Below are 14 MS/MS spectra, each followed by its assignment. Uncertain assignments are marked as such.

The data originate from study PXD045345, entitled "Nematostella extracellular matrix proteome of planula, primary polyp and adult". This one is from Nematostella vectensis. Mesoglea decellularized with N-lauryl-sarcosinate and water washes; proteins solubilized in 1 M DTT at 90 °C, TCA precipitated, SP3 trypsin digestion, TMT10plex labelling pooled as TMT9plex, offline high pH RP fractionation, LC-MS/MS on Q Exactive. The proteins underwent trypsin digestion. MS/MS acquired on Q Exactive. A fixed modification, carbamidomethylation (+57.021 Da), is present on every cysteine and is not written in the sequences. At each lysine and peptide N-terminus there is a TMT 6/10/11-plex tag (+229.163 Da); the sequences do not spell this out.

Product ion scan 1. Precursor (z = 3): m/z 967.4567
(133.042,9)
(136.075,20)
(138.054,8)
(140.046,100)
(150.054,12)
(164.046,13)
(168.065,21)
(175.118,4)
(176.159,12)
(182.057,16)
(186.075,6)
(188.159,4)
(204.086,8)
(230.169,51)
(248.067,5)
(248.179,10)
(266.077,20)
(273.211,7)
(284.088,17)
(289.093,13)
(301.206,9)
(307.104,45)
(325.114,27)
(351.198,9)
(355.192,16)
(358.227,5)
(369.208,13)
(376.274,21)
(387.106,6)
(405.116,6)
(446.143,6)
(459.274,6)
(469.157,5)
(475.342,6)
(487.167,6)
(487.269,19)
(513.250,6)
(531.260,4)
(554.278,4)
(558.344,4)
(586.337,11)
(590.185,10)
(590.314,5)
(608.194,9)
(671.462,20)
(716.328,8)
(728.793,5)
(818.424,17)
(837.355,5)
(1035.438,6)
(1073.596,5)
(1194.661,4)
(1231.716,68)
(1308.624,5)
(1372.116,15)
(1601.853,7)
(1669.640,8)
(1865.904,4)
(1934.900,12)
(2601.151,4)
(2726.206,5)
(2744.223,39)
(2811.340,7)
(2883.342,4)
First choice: AGEVCCESGCASGN(+0.98)MICRPVVK
Confidence: 0.90
Calculated mass: 2899.3525 Da; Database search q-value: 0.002; Neutral mass: 2899.348 Da
Peak identities:
- C(cam) immonium, 133.042
- cleaved tag, 230.169
- a(1), 273.211
- internal GCA, 289.093
- b(1), 301.206
- b(2), 358.227
- y(1), 376.274
- a(3), 459.274
- y(2), 475.342
- b(3), 487.269
- a(4), 558.344
- b(4), 586.337
- y(4), 671.462
- b(7), 1035.438
- y(8), 1231.716
- b(14), 1669.640
- y(15), 1865.904

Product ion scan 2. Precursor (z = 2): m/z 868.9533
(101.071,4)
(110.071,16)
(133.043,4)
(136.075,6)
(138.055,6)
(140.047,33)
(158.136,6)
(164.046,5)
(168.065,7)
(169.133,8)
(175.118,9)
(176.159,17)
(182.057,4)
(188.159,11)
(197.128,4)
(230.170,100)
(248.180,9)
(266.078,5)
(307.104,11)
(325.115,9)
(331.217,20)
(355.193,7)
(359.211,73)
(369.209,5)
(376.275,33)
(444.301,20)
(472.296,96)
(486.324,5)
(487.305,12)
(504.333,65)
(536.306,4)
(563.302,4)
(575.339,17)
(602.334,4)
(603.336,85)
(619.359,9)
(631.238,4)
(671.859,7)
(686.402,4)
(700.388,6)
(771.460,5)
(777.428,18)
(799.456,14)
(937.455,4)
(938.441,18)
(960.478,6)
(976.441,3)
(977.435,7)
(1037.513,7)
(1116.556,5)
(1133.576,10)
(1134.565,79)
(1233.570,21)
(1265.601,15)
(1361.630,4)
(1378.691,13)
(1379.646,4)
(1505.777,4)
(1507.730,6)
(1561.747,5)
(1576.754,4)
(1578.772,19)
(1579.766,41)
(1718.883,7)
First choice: unassigned
Neutral mass: 1735.892 Da

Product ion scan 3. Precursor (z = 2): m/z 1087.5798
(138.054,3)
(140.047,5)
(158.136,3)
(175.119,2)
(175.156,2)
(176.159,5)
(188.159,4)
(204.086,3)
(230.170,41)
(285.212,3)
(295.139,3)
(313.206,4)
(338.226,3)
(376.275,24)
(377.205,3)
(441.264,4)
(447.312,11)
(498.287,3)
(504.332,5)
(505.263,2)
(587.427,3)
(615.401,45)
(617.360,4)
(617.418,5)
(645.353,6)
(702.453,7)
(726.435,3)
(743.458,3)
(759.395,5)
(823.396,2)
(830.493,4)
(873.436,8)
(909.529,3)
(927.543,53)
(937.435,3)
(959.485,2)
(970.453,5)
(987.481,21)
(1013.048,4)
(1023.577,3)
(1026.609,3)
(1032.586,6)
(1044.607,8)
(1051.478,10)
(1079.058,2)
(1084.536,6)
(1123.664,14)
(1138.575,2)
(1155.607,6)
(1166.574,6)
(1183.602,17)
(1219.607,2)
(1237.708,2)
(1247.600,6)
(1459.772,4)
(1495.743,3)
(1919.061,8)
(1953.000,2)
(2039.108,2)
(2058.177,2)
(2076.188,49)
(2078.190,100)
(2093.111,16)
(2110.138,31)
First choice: M(+15.99)QGFNNNPVPSQPAAK
Confidence: 0.99
Calculated mass: 2173.1356 Da; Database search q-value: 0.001; Neutral mass: 2173.145 Da
Peak identities:
- cleaved tag, 230.170
- y(1), 376.275
- b(1), 377.205
- b(2)-CH4SO, 441.264
- y(2), 447.312
- b(3)-CH4SO, 498.287
- b(2), 505.263
- y(4), 615.401
- b(4)-CH4SO, 645.353
- y(5)-NH3, 726.435
- y(5), 743.458
- b(5)-CH4SO, 759.395
- b(5), 823.396
- y(6), 830.493
- b(6)-CH4SO, 873.436
- y(7)-H2O, 909.529
- y(7), 927.543
- b(6), 937.435
- b(7)-CH4SO, 987.481
- y(8), 1026.609
- b(7), 1051.478
- prec-NH3^2, 1079.058
- b(8)-CH4SO, 1084.536
- y(9), 1123.664
- b(9)-CH4SO, 1183.602
- a(9), 1219.607
- y(10), 1237.708
- b(9), 1247.600
- b(12)-CH4SO, 1495.743

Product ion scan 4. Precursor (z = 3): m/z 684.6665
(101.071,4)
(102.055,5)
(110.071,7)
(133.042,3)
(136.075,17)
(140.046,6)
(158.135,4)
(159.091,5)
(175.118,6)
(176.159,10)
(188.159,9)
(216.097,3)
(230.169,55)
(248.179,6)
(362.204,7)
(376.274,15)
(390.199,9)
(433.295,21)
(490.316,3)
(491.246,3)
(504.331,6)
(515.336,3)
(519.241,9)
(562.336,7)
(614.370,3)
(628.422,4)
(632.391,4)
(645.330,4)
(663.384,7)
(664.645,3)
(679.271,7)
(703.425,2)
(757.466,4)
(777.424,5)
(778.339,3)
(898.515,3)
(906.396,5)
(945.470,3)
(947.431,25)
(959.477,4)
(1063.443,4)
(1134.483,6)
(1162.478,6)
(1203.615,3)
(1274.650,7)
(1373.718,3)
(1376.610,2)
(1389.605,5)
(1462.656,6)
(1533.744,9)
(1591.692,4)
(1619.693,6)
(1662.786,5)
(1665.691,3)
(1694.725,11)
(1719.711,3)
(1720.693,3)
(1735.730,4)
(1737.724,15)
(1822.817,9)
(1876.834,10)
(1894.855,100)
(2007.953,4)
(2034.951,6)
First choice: no confident match
Neutral mass: 2050.978 Da

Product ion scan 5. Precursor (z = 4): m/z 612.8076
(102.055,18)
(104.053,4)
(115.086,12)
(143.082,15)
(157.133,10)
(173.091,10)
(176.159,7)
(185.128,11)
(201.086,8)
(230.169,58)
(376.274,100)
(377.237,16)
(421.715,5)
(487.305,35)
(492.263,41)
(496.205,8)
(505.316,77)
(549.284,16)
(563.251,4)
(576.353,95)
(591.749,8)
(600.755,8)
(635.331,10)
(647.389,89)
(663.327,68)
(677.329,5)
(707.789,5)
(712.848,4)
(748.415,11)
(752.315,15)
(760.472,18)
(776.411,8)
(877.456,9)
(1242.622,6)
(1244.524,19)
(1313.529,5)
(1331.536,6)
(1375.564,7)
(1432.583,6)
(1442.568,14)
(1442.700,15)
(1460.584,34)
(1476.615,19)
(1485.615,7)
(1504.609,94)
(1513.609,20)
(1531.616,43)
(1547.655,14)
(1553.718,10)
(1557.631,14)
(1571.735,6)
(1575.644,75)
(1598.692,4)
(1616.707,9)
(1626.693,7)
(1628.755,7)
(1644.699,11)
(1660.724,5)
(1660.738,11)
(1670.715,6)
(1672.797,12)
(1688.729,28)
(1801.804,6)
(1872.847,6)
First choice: FDGNITEAEMEAILAAEK with a potassium ion in place of a proton (+37.956 Da); the site is not settled
Confidence: 0.90
Neutral mass: 2447.201 Da
Peak identities:
- E immonium, 102.055
- M immonium, 104.053
- internal AA-CO, 115.086
- internal AA, 143.082
- internal AI-CO, 157.133
- internal EA-CO, 173.091
- internal AI, 185.128
- internal EA, 201.086
- cleaved tag, 230.169
- y(1), 376.274
- b(1), 377.237
- y(2)-H2O, 487.305
- b(2), 492.263
- y(2), 505.316
- b(3), 549.284
- y(3), 576.353
- a(4), 635.331
- y(4), 647.389
- b(4), 663.327
- y(10)-H2O^2, 677.329
- y(11)-H2O^2, 712.848
- a(5), 748.415
- y(5), 760.472
- b(5), 776.411
- b(6), 877.456
- b(9), 1244.524
- b(10), 1375.564
- y(11), 1442.700
- a(11), 1476.615
- b(11), 1504.609
- a(12), 1547.655
- y(12)-H2O, 1553.718
- b(12)-H2O, 1557.631
- y(12), 1571.735
- b(12), 1575.644
- a(13), 1660.738
- b(13)-H2O, 1670.715
- y(13), 1672.797
- b(13), 1688.729
- b(14), 1801.804
- b(15), 1872.847

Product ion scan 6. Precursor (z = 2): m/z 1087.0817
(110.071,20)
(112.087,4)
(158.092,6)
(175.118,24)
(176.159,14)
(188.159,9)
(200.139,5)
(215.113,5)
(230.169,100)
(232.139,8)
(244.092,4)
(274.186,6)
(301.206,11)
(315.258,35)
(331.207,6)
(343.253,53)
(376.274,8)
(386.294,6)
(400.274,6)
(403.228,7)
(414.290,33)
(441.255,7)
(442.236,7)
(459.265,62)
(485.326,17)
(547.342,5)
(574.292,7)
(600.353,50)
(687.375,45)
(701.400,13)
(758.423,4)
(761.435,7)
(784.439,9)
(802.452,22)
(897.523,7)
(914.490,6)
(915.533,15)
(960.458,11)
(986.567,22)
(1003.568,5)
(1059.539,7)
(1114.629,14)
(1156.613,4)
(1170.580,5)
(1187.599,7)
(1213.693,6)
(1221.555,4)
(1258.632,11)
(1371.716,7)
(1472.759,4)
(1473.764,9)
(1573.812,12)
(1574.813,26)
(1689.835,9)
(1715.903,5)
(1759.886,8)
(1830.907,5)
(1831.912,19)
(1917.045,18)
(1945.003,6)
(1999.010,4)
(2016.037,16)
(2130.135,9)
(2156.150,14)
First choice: IAADTTLAQVSAN(+0.98)IDQVGR
Confidence: 0.99
Calculated mass: 2172.1589 Da; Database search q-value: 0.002; Neutral mass: 2172.149 Da
Peak identities:
- R-NH3 immonium, 112.087
- y(1)-NH3, 158.092
- y(1), 175.118
- y(2)-NH3, 215.113
- cleaved tag, 230.169
- y(2), 232.139
- internal DQ, 244.092
- a(1), 315.258
- y(3), 331.207
- b(1), 343.253
- a(2), 386.294
- b(2), 414.290
- y(4)-H2O, 441.255
- y(4)-NH3, 442.236
- y(4), 459.265
- b(3), 485.326
- y(5), 574.292
- b(4), 600.353
- y(6), 687.375
- b(5), 701.400
- b(6)-H2O, 784.439
- b(6), 802.452
- b(7)-H2O, 897.523
- b(7), 915.533
- b(8), 986.567
- y(10), 1059.539
- b(9), 1114.629
- y(11)-NH3, 1170.580
- y(11), 1187.599
- b(10), 1213.693
- y(12), 1258.632
- y(13), 1371.716
- y(14), 1472.759
- y(15), 1573.812
- y(17), 1759.886
- y(18), 1830.907

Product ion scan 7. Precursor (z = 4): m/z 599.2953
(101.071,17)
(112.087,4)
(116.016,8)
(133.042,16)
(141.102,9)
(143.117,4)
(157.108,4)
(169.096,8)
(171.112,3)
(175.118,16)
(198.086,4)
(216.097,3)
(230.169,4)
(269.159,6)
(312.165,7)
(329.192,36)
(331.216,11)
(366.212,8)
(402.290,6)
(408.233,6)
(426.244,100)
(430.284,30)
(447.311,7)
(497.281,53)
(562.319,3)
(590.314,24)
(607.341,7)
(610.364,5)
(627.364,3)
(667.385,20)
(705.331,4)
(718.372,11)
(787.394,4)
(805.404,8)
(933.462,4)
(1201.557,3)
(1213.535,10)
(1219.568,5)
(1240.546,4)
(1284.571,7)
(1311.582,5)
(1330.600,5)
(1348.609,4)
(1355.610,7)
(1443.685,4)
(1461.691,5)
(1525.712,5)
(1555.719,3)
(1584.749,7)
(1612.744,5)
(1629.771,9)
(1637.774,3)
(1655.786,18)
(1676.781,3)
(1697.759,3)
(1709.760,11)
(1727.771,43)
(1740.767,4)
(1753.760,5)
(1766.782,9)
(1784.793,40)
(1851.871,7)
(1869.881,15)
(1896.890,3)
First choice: TVCQSQLEAALGPDGIASPGR with a calcium ion in place of two protons (+37.947 Da) (unlocalised)
Confidence: 0.90
Neutral mass: 2393.152 Da
Peak identities:
- Q immonium, 101.071
- R-NH3 immonium, 112.087
- C(cam) immonium, 133.042
- y(1)-H2O, 157.108
- y(1), 175.118
- cleaved tag, 230.169
- y(3)-NH3, 312.165
- y(3), 329.192
- b(1), 331.216
- a(2), 402.290
- b(2), 430.284
- a(3), 562.319
- b(3), 590.314
- b(4), 718.372
- b(5)-H2O, 787.394
- b(5), 805.404
- b(6), 933.462
- b(8), 1213.535
- b(9), 1284.571
- y(14)-H2O, 1330.600
- y(14), 1348.609
- b(10), 1355.610
- y(15)-H2O, 1443.685
- y(15), 1461.691
- b(12), 1525.712
- y(17), 1676.781

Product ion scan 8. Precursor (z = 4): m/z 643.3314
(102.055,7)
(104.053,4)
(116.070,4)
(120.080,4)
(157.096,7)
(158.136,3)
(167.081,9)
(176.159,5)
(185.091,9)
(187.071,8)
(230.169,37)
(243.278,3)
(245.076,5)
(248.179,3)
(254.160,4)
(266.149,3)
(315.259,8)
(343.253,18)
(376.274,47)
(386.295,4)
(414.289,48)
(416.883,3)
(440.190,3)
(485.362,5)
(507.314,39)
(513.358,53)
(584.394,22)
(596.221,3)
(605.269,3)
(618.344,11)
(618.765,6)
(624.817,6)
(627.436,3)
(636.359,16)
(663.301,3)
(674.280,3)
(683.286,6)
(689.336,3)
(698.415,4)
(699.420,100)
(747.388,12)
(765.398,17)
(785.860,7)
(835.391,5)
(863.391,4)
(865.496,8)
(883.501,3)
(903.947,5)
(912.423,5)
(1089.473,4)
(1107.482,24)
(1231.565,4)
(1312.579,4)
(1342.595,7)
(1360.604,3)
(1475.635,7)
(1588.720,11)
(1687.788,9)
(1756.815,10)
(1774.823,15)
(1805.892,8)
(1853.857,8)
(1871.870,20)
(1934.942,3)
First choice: LAVADPSVLDELSLDEEMK with a potassium ion in place of a proton (+37.956 Da); the site is not settled
Confidence: 0.90
Neutral mass: 2569.296 Da
Peak identities:
- E immonium, 102.055
- M immonium, 104.053
- internal PS-CO, 157.096
- internal PS-H2O, 167.081
- internal PS, 185.091
- internal AD, 187.071
- cleaved tag, 230.169
- internal DE, 245.076
- y(2)^2, 254.160
- a(1), 315.259
- b(1), 343.253
- y(1), 376.274
- a(2), 386.295
- b(2), 414.289
- a(3), 485.362
- y(2), 507.314
- b(3), 513.358
- b(4), 584.394
- y(3)-H2O, 618.344
- y(3), 636.359
- b(5), 699.420
- y(4)-H2O, 747.388
- y(4), 765.398
- y(11)-H2O^2, 785.860
- y(12)-H2O^2, 835.391
- b(7)-H2O, 865.496
- b(7), 883.501
- y(8), 1231.565
- y(9)-H2O, 1342.595
- y(9), 1360.604
- y(10), 1475.635
- y(11), 1588.720
- y(12), 1687.788
- y(13)-H2O, 1756.815
- y(13), 1774.823
- b(15), 1805.892
- y(14)-H2O, 1853.857
- y(14), 1871.870
- b(16), 1934.942

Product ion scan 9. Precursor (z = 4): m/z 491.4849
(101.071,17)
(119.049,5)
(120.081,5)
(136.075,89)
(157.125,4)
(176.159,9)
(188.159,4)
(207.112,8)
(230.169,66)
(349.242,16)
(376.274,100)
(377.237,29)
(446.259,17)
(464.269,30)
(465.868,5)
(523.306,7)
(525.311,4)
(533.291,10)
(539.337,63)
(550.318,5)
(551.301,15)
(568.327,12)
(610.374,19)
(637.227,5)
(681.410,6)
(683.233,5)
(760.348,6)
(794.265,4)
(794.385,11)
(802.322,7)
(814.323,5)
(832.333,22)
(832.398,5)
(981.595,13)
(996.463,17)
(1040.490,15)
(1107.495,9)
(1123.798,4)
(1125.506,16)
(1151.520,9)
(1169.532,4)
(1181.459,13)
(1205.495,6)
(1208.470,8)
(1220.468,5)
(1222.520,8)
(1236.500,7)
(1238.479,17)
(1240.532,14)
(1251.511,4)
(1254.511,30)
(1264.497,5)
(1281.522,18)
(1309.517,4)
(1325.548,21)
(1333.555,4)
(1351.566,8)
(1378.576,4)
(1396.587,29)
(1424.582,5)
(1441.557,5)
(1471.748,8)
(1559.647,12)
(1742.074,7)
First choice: FSSQDEYGTAAYK and a calcium ion in place of two protons (+37.947 Da), position not fixed by the fragments
Confidence: 0.90
Neutral mass: 1961.910 Da
Peak identities:
- Q immonium, 101.071
- F immonium, 120.081
- Y immonium, 136.075
- cleaved tag, 230.169
- a(1), 349.242
- y(1), 376.274
- b(1), 377.237
- b(2)-H2O, 446.259
- b(2), 464.269
- a(3), 523.306
- b(3)-H2O, 533.291
- y(2), 539.337
- b(3), 551.301
- y(3), 610.374
- y(4), 681.410
- b(5), 794.385
- y(8)-H2O, 1151.520
- y(8), 1169.532
- b(8), 1181.459
- b(9)-H2O, 1264.497
- a(11), 1396.587
- b(11), 1424.582

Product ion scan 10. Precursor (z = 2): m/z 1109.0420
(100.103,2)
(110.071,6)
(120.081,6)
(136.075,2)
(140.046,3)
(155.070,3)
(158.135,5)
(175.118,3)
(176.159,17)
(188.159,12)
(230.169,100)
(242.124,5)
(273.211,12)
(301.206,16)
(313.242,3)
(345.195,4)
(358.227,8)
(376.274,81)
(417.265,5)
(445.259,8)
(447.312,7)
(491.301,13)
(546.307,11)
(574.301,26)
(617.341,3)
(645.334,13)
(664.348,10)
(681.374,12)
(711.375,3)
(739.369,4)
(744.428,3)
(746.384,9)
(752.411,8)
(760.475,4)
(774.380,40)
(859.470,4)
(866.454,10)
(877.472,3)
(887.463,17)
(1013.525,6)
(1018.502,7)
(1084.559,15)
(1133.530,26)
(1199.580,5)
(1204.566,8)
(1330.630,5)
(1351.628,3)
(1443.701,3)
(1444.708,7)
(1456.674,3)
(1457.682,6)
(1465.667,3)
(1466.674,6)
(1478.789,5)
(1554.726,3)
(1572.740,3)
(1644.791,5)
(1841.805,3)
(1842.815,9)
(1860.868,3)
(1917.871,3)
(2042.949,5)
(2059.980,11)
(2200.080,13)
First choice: AGSEAEIMDAFNAW(+3.99)DK
Confidence: 0.90
Calculated mass: 2216.0825 Da; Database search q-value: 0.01; Neutral mass: 2216.069 Da
Peak identities:
- F immonium, 120.081
- cleaved tag, 230.169
- a(1), 273.211
- b(1), 301.206
- b(2), 358.227
- y(1), 376.274
- a(3), 417.265
- b(3), 445.259
- y(2), 491.301
- a(4), 546.307
- b(4), 574.301
- a(5), 617.341
- b(5), 645.334
- y(3)-NH3, 664.348
- y(3), 681.374
- a(6), 746.384
- y(4), 752.411
- b(6), 774.380
- a(7), 859.470
- y(5), 866.454
- b(7), 887.463
- y(6), 1013.525
- b(8), 1018.502
- y(7), 1084.559
- b(9), 1133.530
- y(8), 1199.580
- b(10), 1204.566
- y(9), 1330.630
- b(11), 1351.628
- y(10), 1443.701
- b(12), 1465.667
- y(11)-H2O, 1554.726
- y(11), 1572.740
- b(15), 1841.805

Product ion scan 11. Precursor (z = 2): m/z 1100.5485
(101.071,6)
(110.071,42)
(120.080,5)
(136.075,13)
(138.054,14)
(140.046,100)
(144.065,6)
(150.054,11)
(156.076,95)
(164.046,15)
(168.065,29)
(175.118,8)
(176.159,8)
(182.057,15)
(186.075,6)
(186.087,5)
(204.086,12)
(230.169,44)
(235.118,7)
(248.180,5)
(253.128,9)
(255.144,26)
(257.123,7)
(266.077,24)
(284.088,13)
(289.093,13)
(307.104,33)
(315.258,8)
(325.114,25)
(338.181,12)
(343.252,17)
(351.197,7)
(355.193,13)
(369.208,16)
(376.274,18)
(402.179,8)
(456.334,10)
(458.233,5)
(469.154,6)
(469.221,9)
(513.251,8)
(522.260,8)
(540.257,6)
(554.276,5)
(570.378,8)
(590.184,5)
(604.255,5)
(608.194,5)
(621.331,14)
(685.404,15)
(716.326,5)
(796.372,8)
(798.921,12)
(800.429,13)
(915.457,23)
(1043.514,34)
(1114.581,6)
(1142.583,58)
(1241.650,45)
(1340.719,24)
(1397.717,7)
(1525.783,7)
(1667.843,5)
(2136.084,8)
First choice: LLNDDDQVVVGQAAMM(+15.99)VH
Confidence: 0.95
Not ruled out: LLNDDDQVVVGQAAM(+15.99)MVH, 0.05
Positional isomers that this scan does not fully resolve.
Calculated mass: 2199.0867 Da; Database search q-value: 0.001; Neutral mass: 2199.082 Da
Peak identities, assuming the first:
- Q immonium, 101.071
- H immonium, 110.071
- y(1), 156.076
- internal GQ, 186.087
- cleaved tag, 230.169
- y(2), 255.144
- internal GQA, 257.123
- a(1), 315.258
- y(3)-CH4SO, 338.181
- b(1), 343.252
- y(3), 402.179
- b(2), 456.334
- y(4)-CH4SO, 469.221
- y(5)-CH4SO, 540.257
- b(3), 570.378
- y(5), 604.255
- b(4), 685.404
- y(8)-CH4SO, 796.372
- b(5), 800.429
- b(6), 915.457
- b(7), 1043.514
- a(8), 1114.581
- b(8), 1142.583
- b(9), 1241.650
- b(10), 1340.719

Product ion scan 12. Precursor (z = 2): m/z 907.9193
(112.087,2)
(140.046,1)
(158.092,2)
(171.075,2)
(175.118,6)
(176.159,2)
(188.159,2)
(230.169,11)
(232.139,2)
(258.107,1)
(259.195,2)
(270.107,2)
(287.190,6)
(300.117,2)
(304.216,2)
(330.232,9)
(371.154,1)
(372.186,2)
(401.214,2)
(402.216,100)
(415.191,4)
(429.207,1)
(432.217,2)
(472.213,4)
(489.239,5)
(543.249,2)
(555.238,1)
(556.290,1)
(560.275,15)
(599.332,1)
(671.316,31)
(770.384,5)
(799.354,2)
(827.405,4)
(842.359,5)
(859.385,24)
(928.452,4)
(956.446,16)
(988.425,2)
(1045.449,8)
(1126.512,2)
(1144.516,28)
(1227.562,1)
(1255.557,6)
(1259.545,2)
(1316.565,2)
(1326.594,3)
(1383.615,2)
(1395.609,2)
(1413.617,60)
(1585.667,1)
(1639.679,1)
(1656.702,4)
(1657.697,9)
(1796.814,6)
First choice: GDPGDVGEP(+15.99)GEAGP(+15.99)SGR
Confidence: 0.75
Neutral mass: 1813.824 Da
Peak identities:
- R-NH3 immonium, 112.087
- y(1)-NH3, 158.092
- internal P(+15.99)G, 171.075
- y(1), 175.118
- cleaved tag, 230.169
- y(2), 232.139
- internal GEA, 258.107
- a(1), 259.195
- internal DPG, 270.107
- b(1), 287.190
- internal GEP(+15.99), 300.117
- internal P(+15.99)GEA, 371.154
- b(2), 402.216
- y(4)-NH3, 415.191
- y(4), 432.217
- y(5)-NH3, 472.213
- y(5), 489.239
- y(6)-NH3, 543.249
- internal PGDVGE, 555.238
- b(4), 556.290
- y(6), 560.275
- b(5), 671.316
- b(6), 770.384
- b(7), 827.405
- y(9)-NH3, 842.359
- y(9), 859.385
- a(8), 928.452
- b(8), 956.446
- y(10), 988.425
- y(11), 1045.449
- b(10), 1126.512
- y(12), 1144.516
- a(11), 1227.562
- b(11), 1255.557
- y(13), 1259.545
- y(14), 1316.565
- b(12), 1326.594
- b(13), 1383.615
- y(15)-H2O, 1395.609
- y(15), 1413.617

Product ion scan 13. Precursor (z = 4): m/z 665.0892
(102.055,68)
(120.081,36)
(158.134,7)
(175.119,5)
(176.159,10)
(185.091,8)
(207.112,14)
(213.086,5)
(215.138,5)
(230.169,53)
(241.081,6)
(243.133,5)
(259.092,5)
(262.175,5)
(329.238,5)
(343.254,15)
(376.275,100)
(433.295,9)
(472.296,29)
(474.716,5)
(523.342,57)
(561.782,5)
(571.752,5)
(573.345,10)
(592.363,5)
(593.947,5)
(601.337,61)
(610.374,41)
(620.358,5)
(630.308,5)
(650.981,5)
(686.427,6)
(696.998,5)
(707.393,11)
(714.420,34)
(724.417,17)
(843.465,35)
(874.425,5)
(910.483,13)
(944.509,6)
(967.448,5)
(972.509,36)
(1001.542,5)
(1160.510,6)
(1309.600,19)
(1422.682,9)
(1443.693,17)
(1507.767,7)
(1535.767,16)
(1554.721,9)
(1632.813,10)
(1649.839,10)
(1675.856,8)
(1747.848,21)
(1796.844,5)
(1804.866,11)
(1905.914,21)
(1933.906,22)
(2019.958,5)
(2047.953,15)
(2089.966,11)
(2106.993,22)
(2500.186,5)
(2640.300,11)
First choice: IEELEELEGILPDGENSFK with a potassium ion in place of a proton (+37.956 Da); the site is not settled
Confidence: 0.90
Neutral mass: 2656.328 Da
Peak identities:
- E immonium, 102.055
- F immonium, 120.081
- internal PD-CO, 185.091
- internal PD, 213.086
- internal EL-CO, 215.138
- cleaved tag, 230.169
- internal EE-H2O, 241.081
- internal EL, 243.133
- internal EE, 259.092
- y(2)^2, 262.175
- b(1), 343.254
- y(1), 376.275
- b(2), 472.296
- y(2), 523.342
- y(8)^2, 561.782
- a(3), 573.345
- y(3)-H2O, 592.363
- b(3), 601.337
- y(3), 610.374
- a(4), 686.427
- y(4)-NH3, 707.393
- b(4), 714.420
- y(4), 724.417
- b(5), 843.465
- y(6), 910.483
- a(6), 944.509
- b(6), 972.509
- b(9), 1309.600
- b(10), 1422.682
- b(11), 1535.767
- y(12)-H2O, 1554.721
- b(12), 1632.813
- b(13), 1747.848
- y(14)-H2O, 1796.844
- b(14), 1804.866
- a(15), 1905.914
- b(15), 1933.906
- a(16), 2019.958
- b(16), 2047.953

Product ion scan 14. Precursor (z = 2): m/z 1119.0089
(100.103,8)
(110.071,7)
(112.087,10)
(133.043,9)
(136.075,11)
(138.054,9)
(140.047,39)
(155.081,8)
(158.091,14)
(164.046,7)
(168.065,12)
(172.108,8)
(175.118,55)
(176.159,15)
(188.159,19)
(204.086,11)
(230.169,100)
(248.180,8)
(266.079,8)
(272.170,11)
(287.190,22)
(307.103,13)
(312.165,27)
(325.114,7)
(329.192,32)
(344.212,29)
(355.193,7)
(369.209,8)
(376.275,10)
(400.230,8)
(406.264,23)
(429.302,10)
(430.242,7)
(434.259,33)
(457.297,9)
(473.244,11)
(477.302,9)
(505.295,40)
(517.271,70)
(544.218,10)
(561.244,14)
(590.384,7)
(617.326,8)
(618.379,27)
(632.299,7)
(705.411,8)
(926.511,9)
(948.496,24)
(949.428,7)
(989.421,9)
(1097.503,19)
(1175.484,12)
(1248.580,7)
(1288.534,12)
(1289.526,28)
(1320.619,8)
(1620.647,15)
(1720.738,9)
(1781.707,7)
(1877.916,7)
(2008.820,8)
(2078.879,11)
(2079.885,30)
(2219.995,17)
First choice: NLCCATIGQ(+0.98)AWGNPCER
Confidence: 0.98
Calculated mass: 2236.0026 Da; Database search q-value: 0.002; Neutral mass: 2236.003 Da
Peak identities:
- R-NH3 immonium, 112.087
- C(cam) immonium, 133.043
- y(1)-NH3, 158.091
- y(1), 175.118
- cleaved tag, 230.169
- b(1), 344.212
- a(2), 429.302
- b(2), 457.297
- y(4)-NH3, 544.218
- y(4), 561.244
- b(3), 617.326
- y(8), 989.421
- y(10), 1175.484
- b(9), 1248.580